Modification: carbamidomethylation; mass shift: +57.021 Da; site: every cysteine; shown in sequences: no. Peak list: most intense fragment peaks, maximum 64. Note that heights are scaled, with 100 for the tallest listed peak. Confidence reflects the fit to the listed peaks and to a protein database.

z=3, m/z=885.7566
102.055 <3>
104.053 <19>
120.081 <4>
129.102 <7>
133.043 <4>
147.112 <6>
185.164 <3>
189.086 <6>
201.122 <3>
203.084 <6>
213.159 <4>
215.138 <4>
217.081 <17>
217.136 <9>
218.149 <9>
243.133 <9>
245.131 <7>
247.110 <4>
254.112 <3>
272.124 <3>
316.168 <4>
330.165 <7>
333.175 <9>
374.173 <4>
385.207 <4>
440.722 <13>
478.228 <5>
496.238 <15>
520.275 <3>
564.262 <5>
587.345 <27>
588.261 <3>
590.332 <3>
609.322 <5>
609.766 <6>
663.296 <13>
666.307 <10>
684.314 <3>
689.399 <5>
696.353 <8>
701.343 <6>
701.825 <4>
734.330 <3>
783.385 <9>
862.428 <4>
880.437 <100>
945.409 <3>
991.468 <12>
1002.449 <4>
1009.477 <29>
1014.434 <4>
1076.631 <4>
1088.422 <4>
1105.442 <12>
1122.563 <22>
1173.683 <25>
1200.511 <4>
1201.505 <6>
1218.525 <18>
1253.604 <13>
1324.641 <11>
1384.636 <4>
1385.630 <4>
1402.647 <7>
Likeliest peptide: SELSGNLEDCLLAMLEP[Oxidation]SALYDAK (near certain, 99%)
Modifications: oxidation on P17 | Backbone bonds with an ion: 17 of 23 | Protein: Annexin (LOC116308481, A0A6P8JAL5) | Residues: 283-306 | Precursor neutral mass: 2654.248 Da | Order not fixed by the main ion series: S1-E2, S4-N6, E8-D9, P17-A19
Marked peaks: 147.112 = y1, 218.149 = y2, 333.175 = y3, 496.238 = y4, 609.322 = y5, 880.437 = y8, 440.722 = y8++, 1009.477 = y9, 1122.563 = y10, 1253.604 = y11, 1324.641 = y12, 217.081 = b2, 330.165 = b3, 588.261 = b6, 701.343 = b7, 945.409 = b9, 1105.442 = b10, 1218.525 = b11, 1402.647 = b13, 129.102 = y1-H2O, 201.122 = y2-NH3, 478.228 = y4-H2O, 862.428 = y8-H2O, 991.468 = y9-H2O, 684.314 = b7-NH3, 1088.422 = b10-NH3, 1200.511 = b11-H2O, 1201.505 = b11-NH3, 1384.636 = b13-H2O, 1385.630 = b13-NH3, 189.086 = a2, 203.084 = internal AM, 215.138 = internal EL-CO, 217.136 = internal ML-CO, 243.133 = internal EL, 245.131 = internal ML, 254.112 = internal P[Oxidation]SA-H2O, 272.124 = internal P[Oxidation]SA, 316.168 = internal LAM, 374.173 = internal MLE, 385.207 = internal P[Oxidation]SAL, 663.296 = internal P[Oxidation]SALYD, 102.055 = E immonium, 104.053 = M immonium, 133.043 = C(cam) immonium

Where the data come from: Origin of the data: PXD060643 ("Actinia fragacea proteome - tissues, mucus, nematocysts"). Sample species: Actinia fragacea. Experimental condition: material: nematocysts; extract: SDT buffer protein extract, trypsin digest. The protease here was trypsin. Instrument | Q Exactive HF.